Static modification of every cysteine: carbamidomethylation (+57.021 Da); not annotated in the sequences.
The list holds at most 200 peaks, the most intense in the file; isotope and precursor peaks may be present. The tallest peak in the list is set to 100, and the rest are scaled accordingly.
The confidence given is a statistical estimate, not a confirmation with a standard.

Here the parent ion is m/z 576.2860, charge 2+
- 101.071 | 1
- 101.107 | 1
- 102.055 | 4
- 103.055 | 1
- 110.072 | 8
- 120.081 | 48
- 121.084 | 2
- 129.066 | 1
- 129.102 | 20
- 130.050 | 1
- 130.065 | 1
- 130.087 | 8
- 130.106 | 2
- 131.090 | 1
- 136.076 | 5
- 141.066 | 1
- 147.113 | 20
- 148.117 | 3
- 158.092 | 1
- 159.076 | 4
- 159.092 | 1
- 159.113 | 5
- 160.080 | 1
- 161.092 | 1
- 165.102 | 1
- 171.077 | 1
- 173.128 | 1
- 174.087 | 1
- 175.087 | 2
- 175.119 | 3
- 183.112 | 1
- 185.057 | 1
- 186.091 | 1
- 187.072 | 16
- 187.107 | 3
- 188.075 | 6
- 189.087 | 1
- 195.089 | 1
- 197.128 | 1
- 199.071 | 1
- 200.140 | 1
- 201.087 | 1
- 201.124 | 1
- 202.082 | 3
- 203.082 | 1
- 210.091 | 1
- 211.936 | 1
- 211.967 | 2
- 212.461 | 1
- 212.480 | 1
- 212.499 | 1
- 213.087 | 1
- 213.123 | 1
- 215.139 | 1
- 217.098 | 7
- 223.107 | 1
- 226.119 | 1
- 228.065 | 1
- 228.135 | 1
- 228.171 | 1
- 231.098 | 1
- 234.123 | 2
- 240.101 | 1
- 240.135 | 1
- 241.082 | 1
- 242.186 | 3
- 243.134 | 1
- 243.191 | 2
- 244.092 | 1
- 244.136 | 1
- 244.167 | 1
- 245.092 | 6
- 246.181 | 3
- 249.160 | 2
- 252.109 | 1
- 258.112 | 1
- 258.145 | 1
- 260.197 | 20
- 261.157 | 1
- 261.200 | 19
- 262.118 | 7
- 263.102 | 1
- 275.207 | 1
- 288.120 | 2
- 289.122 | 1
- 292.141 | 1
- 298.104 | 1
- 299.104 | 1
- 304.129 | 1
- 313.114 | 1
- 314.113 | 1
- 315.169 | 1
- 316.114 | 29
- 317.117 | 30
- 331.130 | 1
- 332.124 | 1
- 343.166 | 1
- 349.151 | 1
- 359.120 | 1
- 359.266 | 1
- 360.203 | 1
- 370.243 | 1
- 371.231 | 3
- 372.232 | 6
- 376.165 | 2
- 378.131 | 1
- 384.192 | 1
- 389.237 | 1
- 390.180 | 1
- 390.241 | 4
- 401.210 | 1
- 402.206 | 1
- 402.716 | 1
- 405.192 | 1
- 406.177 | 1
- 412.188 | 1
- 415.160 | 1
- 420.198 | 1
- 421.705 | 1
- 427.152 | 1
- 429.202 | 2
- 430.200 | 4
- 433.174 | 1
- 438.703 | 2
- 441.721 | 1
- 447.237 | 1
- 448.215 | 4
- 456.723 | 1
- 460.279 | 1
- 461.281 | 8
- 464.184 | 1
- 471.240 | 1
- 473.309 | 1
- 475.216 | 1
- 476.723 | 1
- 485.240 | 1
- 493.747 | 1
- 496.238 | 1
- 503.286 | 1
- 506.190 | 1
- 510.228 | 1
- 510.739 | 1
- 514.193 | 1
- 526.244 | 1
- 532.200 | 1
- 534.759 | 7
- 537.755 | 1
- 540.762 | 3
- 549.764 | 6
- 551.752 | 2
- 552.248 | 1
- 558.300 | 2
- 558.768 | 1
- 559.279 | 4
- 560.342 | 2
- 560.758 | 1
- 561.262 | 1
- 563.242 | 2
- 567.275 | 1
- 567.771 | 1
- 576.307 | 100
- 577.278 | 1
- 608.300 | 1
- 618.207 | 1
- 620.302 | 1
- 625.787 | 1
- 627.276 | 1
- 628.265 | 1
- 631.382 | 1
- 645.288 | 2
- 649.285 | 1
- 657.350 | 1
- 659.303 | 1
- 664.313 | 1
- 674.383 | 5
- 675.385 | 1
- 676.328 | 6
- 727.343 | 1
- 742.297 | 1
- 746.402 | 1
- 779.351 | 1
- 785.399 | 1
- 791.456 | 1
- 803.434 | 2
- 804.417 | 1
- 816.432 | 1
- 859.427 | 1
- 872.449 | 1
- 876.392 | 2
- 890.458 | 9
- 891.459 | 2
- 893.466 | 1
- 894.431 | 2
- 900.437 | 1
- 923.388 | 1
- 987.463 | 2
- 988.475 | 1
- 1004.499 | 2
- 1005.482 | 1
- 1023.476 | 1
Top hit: FNSENSNIVK (99%)
Molecular formula: C49H78N14O18 | Monoisotopic mass: 1150.5619 Da | Mass error: -3.8 ppm | Share of listed intensity explained: 26% | Source protein: ATP-dependent RNA helicase DED1 (DED1, P06634) | Protein's organism: Saccharomyces cerevisiae | Observed mass: 1150.557 Da | Cleavage: one end was not made by the enzyme
Fragment matches:
147.113 → y1 +K
246.181 → y2 +V
359.266 → y3 +I
473.309 → y4 +N
560.342 → y5 +S
674.383 → y6 +N
803.434 → y7 +E
890.458 → y8 +S
1004.499 → y9 +N
262.118 → b2 +FN
349.151 → b3 +S
129.102 → y1-18
130.087 → y1-17
228.171 → y2-18
872.449 → y8-18
493.747 → y9-18^2
245.092 → b2-17
332.124 → b3-17
234.123 → a2
315.169 → internal-SNI
101.107 → imm K
102.055 → imm E
120.081 → imm F
121.084 → imm F iso1
131.090 → y1-17 iso1
148.117 → y1 iso1
675.385 → y6 iso1
891.459 → y8 iso1

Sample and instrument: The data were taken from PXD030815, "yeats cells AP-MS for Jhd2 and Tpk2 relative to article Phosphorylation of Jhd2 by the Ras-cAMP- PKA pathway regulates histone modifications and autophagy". Derived from Saccharomyces cerevisiae. Recorded for this sample: material: affinity-purified protein complexes from cell lysate; medium: YPD rich medium; time: grown to OD600 1.0; extract: anti-FLAG or IgG bead affinity purification, on-bead trypsin digest. The enzyme used for digestion was trypsin. The spectra come from Q Exactive HF, and fragmentation was by HCD.